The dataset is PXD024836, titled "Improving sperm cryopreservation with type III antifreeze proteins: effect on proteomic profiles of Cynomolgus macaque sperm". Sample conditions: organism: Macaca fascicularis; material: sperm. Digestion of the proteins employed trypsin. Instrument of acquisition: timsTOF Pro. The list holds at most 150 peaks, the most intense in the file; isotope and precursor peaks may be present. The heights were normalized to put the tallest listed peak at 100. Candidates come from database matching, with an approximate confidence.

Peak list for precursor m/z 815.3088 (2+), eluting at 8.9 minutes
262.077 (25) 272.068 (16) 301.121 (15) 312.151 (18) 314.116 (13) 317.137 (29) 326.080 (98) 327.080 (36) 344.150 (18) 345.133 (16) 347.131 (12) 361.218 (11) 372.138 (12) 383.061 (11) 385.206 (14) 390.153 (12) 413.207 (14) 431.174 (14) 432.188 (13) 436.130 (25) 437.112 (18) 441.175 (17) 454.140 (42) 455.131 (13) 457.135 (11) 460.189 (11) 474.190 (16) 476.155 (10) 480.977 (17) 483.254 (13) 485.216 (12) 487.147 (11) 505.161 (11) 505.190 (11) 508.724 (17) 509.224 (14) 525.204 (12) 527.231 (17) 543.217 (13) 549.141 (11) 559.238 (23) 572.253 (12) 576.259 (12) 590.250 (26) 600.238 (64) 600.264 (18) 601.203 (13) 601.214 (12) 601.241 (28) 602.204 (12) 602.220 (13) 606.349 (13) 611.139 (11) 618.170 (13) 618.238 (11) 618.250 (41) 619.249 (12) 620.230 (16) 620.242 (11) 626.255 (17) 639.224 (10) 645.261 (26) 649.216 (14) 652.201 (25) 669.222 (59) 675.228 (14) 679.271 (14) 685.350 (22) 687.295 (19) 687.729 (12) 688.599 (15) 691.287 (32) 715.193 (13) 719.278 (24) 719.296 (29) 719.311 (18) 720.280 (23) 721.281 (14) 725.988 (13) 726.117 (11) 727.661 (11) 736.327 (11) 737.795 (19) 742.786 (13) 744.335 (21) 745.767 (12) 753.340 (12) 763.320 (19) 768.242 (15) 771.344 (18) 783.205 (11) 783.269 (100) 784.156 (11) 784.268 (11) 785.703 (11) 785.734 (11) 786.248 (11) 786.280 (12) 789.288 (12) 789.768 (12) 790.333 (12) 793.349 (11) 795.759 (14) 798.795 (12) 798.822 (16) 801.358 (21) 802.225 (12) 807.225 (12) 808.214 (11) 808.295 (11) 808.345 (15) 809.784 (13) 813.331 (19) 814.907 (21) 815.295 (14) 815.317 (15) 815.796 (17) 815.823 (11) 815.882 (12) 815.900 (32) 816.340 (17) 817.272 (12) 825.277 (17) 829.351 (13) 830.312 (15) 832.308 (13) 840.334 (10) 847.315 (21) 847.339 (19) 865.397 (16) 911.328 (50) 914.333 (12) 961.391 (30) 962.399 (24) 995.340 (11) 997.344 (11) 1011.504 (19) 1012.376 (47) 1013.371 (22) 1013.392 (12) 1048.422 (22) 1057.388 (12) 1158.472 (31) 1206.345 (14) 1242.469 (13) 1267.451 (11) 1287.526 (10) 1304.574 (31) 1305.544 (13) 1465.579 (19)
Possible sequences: {"GEGTC[Carbamidomethyl]ITQNSQQC[Carbamidomethyl]M[Oxidation]": "confident"}
Chemical formula: C60H100N20O27S3 | Cleavages seen: 9 of 13 | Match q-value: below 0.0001 | Observed mass: 1628.603 Da | Stretches of unproven order: G1-T4, C13-M14
Fragment assignments: 783.269 y6, 326.080 y2, 600.238 b6-H2O, 669.222 y5, 911.328 y7, 1012.376 y8, 454.140 y3, 618.250 b6, 327.080 y2 isotope, 1158.472 b11-H2O, 961.391 b9, 719.296 b7, 652.201 y5-NH3, 436.130 y3-H2O, 962.399 b9 isotope, 1013.371 y8 isotope, 1048.422 b10, 847.339 b8, 437.112 y3-NH3, 345.133 b4, 815.317 precursor++, 830.312 b8-NH3, 829.351 b8-H2O, 432.188 internal GTC[Carbamidomethyl]I, 619.249 b6 isotope, 487.147 b5-H2O, 784.268 y6 isotope, 1267.451 y10-H2O, 815.823 precursor++ isotope, 995.340 y8-NH3, 505.161 b5, 1287.526 b12-NH3